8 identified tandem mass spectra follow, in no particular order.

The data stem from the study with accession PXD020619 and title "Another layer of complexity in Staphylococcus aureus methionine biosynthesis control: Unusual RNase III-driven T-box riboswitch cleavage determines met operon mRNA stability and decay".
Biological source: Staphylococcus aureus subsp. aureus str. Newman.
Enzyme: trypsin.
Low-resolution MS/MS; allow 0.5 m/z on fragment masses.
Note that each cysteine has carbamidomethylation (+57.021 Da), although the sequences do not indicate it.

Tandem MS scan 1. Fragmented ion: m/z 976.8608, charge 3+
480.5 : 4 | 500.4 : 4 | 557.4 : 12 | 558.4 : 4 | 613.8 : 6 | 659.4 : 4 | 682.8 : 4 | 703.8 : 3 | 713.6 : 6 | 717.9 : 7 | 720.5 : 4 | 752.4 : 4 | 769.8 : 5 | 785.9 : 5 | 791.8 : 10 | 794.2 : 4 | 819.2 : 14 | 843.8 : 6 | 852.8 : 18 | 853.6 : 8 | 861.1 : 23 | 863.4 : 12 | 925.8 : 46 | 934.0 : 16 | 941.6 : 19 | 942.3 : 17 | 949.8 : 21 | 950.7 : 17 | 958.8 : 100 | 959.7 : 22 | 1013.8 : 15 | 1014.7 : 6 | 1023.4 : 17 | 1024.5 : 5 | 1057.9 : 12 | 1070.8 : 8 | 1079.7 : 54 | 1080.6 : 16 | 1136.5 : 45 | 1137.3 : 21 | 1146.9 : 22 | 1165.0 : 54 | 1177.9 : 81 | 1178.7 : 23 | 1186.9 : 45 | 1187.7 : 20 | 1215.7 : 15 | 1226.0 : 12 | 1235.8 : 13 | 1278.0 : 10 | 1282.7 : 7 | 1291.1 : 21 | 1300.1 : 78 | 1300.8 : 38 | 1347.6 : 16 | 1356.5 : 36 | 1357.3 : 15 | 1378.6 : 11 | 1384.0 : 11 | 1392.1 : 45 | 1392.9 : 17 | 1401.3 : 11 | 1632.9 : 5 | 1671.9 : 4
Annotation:
m/z 557.4: y5
m/z 861.1: y15++
m/z 925.8: y16++ +E
m/z 1146.9: y20++
m/z 934.0: y24+++
m/z 500.4: b4
m/z 863.4: b7 +HPE
m/z 717.9: b12++
m/z 958.8: b16++
m/z 1023.4: b17++ +E
m/z 1079.7: b18++ +L
m/z 1136.5: b19++ +I
m/z 1186.9: b20++ +T
m/z 1300.1: b22++ +PE
m/z 1356.5: b23++ +I
m/z 1392.1: b24++ +A
m/z 1070.8: b18-H2O++
m/z 1177.9: b20-H2O++
m/z 852.8: b14++ or y15-NH3++
m/z 1291.1: b22-NH3++ or b22-H2O++
m/z 558.4: y5 M+1
Best candidate: ETIRHPETDEIIIRPDELITPEIAK
How sure: 0.99
PTMs: none | Formula: C129H214N34O43 | Precursor mass error: +0.1 ppm

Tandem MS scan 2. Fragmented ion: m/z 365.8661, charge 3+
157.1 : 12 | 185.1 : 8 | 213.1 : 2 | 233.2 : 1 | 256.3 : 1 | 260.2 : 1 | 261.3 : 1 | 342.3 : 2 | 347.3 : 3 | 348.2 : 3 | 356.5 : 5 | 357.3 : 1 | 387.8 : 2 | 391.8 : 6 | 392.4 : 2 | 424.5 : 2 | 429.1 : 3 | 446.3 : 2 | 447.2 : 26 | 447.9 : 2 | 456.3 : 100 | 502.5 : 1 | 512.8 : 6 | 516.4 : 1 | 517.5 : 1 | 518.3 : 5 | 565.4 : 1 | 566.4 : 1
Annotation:
m/z 348.2: y5++
m/z 391.8: y6++ +S
m/z 456.3: y7++ +E
m/z 512.8: y8++ +I
m/z 185.1: b2 +AI
m/z 447.2: y7-H2O++
m/z 157.1: a2
Best candidate: AIESYWAKK
How sure: 0.95
PTMs: none | Formula: C52H78N12O14 | Precursor mass error: +0.4 ppm | Protein match: 5-methyltetrahydropteroyltriglutamate--homocysteine methyltransferase (metE, A6QE38)

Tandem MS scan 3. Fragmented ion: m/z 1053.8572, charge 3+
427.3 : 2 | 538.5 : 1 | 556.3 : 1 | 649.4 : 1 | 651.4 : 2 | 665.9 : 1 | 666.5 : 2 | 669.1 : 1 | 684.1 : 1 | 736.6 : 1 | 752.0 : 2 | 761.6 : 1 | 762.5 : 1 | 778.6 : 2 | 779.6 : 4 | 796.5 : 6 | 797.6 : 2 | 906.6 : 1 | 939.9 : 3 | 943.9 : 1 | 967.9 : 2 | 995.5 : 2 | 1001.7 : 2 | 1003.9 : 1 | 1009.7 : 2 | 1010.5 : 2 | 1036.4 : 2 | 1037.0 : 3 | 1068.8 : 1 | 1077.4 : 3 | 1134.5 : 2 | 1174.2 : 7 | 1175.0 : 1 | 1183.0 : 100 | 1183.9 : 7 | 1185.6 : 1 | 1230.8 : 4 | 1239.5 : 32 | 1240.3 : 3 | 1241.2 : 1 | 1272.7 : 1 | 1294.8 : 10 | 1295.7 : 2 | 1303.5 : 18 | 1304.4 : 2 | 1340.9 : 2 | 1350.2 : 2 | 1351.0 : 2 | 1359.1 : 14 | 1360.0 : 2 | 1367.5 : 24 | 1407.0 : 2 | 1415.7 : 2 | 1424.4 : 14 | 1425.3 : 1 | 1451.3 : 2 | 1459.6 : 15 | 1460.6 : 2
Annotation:
m/z 939.9: y18++
m/z 1077.4: y20++ +FQ
m/z 1183.0: y22++ +PN
m/z 1239.5: y23++ +L
m/z 1303.5: y24++ +Q
m/z 1367.5: y25++ +Q
m/z 1459.6: y27++ +AL
m/z 796.5: b7
m/z 1359.1: y25-NH3++
m/z 797.6: b7 M+1
Best candidate: NQALQQLPNFQTALNAANNEANKFGSNNK
How sure: 0.90
PTMs: none | Formula: C134H211N43O46 | Precursor mass error: +0.1 ppm | Protein match: Uncharacterized protein (NWMN_2270, A0A0H3KA57)

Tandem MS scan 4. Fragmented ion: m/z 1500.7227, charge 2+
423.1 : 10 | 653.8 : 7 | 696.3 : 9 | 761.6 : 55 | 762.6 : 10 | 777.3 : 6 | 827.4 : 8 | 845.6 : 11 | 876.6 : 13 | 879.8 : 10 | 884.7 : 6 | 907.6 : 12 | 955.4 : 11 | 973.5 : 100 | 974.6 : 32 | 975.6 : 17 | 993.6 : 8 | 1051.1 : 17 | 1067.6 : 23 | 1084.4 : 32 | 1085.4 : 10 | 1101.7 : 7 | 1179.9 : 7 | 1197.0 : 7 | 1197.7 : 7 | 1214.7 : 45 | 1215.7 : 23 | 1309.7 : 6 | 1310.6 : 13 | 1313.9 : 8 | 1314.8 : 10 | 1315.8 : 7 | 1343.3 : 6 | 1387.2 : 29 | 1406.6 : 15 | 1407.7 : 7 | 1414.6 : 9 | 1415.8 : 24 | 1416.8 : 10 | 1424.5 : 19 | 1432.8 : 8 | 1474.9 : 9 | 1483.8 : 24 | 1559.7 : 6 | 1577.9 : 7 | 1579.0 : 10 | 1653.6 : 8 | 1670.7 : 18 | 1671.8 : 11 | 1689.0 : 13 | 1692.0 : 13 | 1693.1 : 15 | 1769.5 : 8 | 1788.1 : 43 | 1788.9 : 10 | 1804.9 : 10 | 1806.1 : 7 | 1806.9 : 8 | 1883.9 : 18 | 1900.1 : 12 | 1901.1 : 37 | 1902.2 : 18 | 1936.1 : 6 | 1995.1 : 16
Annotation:
m/z 761.6: y7
m/z 876.6: y8 +D
m/z 973.5: y9 +P
m/z 1101.7: y10 +Q
m/z 1214.7: y11 +L
m/z 1313.9: y12 +V
m/z 1577.9: y14 +YT
m/z 1692.0: y15 +N
m/z 1804.9: y16 +L
m/z 907.6: b10
m/z 1067.6: b11 +C
m/z 1309.7: b13 +EL
m/z 1900.1: b18
m/z 1197.7: y11-NH3
m/z 1788.1: y16-NH3
m/z 777.3: b9-NH3
m/z 762.6: y7 M+1
m/z 974.6: y9 M+1
m/z 1215.7: y11 M+1
m/z 1693.1: y15 M+1
m/z 1788.9: y16-NH3 M+1
m/z 1806.1: y16 M+1
Best candidate: NNAGTGHAALCELNYTVLQPDGSIDIEK
How sure: 0.90
PTMs: only the fixed ones | Formula: C127H202N36O46S | Precursor mass error: +0.5 ppm | Protein match: Probable malate:quinone oxidoreductase 2 (mqo2, P65424)

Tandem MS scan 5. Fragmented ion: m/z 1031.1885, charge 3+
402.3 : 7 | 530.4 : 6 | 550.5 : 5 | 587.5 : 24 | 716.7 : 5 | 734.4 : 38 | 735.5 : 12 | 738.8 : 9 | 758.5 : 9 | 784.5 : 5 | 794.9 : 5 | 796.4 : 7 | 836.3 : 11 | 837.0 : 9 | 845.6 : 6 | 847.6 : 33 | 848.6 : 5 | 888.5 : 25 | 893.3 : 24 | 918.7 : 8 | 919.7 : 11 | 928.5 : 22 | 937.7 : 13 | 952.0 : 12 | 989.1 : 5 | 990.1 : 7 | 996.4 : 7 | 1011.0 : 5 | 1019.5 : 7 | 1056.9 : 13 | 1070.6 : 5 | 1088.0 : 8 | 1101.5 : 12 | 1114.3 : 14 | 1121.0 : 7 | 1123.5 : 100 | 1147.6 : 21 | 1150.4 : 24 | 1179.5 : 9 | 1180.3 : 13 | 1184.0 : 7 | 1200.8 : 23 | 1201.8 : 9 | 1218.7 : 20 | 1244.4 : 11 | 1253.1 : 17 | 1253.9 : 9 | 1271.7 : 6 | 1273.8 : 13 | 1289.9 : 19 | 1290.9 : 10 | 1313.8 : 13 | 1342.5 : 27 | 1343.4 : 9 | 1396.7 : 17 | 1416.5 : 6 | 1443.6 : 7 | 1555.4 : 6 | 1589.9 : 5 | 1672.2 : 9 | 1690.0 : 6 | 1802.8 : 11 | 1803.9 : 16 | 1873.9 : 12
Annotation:
m/z 402.3: y4
m/z 530.4: y5 +Q
m/z 587.5: y6 +G
m/z 734.4: y7 +F
m/z 847.6: y8 +I
m/z 918.7: y9 +A
m/z 1147.6: y11 +DN
m/z 1218.7: y12 +A
m/z 1289.9: y13 +A
m/z 996.4: y19++
m/z 888.5: b10
m/z 1101.5: b12 +NV
m/z 1200.8: b13 +V
m/z 738.8: b15++ +CD
m/z 794.9: b16++ +L
m/z 1690.0: b17 +T
m/z 845.6: b17++
m/z 1802.8: b18 +I
m/z 1873.9: b19 +A
m/z 1123.5: b23++
m/z 1179.5: b24++ +I
m/z 1253.1: b25++ +F
m/z 716.7: y7-H2O
m/z 1271.7: y13-H2O
m/z 1150.4: y22-H2O++
m/z 1313.8: y26-H2O++
m/z 758.5: b9-NH3
m/z 893.3: b18-H2O++
m/z 928.5: b19-H2O++
m/z 1114.3: b23-H2O++
m/z 1244.4: b25-H2O++
m/z 937.7: b19++ or y18-H2O++
m/z 735.5: y7 M+1
m/z 848.6: y8 M+1
m/z 1201.8: b13 M+1
m/z 1290.9: y13 M+1
Best candidate: GYAVGGGNVLNVVCDLTIAADNAIFGQTGPK
How sure: 0.90
PTMs: only the fixed ones | Formula: C135H215N37O44S | Precursor mass error: -0.2 ppm | Protein match: 1,4-dihydroxy-2-naphthoyl-CoA synthase (menB, Q99V48)

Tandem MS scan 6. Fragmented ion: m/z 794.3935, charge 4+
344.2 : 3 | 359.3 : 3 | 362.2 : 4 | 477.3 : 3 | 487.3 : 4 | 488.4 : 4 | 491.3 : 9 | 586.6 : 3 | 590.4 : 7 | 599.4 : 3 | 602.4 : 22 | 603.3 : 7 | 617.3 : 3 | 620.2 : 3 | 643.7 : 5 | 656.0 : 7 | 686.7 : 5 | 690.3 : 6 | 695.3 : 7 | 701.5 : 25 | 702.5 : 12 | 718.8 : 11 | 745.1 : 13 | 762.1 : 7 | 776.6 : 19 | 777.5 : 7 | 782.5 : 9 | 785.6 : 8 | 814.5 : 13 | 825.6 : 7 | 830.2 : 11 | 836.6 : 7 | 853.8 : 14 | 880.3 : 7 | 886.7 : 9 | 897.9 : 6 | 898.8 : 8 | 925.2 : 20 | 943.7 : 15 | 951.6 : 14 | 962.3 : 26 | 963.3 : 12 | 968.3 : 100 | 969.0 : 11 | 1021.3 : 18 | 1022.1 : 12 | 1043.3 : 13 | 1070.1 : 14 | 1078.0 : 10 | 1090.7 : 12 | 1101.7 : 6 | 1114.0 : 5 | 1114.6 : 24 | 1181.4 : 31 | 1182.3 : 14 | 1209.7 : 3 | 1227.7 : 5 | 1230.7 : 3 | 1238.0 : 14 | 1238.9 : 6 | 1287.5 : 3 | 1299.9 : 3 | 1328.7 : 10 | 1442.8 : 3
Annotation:
m/z 359.3: y3 +AIR
m/z 602.4: y5 +NE
m/z 701.5: y6 +V
m/z 814.5: y7 +I
m/z 943.7: y8 +E
m/z 1090.7: y9 +F
m/z 830.2: y21+++
m/z 853.8: y22+++ +A
m/z 886.7: y23+++ +V
m/z 925.2: y24+++ +D
m/z 968.3: y25+++ +E
m/z 1021.3: y26+++ +C
m/z 617.3: b5
m/z 1043.3: b18++
m/z 745.1: b19+++ +F
m/z 1181.4: b20++ +E
m/z 1238.0: b21++ +I
m/z 1287.5: b22++ +V
m/z 599.4: b5-H2O
m/z 603.3: y5 M+1
m/z 702.5: y6 M+1
Best candidate: LCEDVAVYNHQIEKGDNVFEIVNEAIR
How sure: 0.99
PTMs: only the fixed ones | Formula: C138H216N38O46S | Precursor mass error: -0.1 ppm | Protein match: Pyruvate oxidase (poxB, A0A0H3KIX5)

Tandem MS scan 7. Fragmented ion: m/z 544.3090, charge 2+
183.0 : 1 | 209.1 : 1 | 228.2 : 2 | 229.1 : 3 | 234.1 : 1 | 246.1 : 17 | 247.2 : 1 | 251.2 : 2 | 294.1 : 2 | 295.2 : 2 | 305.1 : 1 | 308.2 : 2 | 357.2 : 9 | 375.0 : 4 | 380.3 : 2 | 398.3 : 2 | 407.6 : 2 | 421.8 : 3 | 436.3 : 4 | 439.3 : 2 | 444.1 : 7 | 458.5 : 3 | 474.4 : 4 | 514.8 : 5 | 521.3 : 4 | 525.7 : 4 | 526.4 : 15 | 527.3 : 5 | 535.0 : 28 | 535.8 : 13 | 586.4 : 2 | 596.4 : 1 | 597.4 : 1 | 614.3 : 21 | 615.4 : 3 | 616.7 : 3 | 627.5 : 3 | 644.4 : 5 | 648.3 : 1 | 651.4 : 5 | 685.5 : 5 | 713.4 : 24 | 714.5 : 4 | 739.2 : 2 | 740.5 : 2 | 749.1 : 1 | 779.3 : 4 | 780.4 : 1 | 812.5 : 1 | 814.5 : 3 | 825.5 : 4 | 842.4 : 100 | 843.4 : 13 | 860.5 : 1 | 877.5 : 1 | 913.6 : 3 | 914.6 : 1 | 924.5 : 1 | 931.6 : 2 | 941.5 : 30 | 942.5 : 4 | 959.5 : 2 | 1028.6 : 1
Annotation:
m/z 246.1: y2 +VK
m/z 474.4: y4 +VE
m/z 644.4: y6 +GI
m/z 931.6: y9 +ASE
m/z 444.1: b4
m/z 614.3: b6 +GI
m/z 713.4: b7 +V
m/z 842.4: b8 +E
m/z 941.5: b9 +V
m/z 229.1: y2-NH3
m/z 825.5: b8-NH3
m/z 685.5: a7
m/z 814.5: a8
m/z 357.2: y3-H2O or b7++
m/z 535.0: p-H2O++
m/z 615.4: b6 M+1
m/z 714.5: b7 M+1
m/z 942.5: b9 M+1
Best candidate: RASEGIVEVK
How sure: 0.99
PTMs: none | Formula: C46H82N14O16 | Precursor mass error: +0.1 ppm | Protein match: Proline--tRNA ligase (proS, A6QGG3)

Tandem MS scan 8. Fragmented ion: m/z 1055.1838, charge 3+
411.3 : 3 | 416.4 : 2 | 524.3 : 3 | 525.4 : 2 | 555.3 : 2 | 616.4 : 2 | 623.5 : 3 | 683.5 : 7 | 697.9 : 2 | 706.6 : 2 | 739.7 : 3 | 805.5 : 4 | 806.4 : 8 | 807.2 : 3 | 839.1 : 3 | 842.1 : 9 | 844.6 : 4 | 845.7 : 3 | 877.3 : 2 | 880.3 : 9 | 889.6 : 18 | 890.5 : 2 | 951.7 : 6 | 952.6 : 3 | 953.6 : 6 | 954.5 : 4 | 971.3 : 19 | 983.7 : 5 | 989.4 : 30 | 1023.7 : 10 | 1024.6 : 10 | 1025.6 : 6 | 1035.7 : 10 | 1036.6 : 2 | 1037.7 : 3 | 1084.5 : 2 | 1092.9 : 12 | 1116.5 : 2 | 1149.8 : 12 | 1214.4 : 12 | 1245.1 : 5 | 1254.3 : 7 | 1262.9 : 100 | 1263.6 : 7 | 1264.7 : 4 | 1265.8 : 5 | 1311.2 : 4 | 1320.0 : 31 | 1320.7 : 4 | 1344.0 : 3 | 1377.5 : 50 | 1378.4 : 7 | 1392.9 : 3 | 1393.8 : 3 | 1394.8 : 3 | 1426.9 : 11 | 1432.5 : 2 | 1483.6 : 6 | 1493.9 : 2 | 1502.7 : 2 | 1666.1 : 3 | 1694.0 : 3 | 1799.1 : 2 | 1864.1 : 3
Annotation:
m/z 683.5: y12++
m/z 889.6: y16++
m/z 971.3: y17++ +Y
m/z 1035.7: y18++ +E
m/z 1092.9: y19++ +N
m/z 1149.8: y20++ +N
m/z 1214.4: y21++ +E
m/z 1262.9: y22++ +P
m/z 842.1: y22+++
m/z 1320.0: y23++ +N
m/z 1377.5: y24++ +D
m/z 1426.9: y25++ +V
m/z 989.4: y26+++ +L
m/z 411.3: b4
m/z 1483.6: b13
m/z 1344.0: b24++
m/z 880.3: y23+++ or y16-H2O++
Best candidate: VVLVDNPENNEYPMAINSTNKDEVFVGR
How sure: 0.99
PTMs: none | Formula: C137H215N37O47S | Precursor mass error: +0.1 ppm | Protein match: Aspartate-semialdehyde dehydrogenase (asd, A0A0H3KGC8)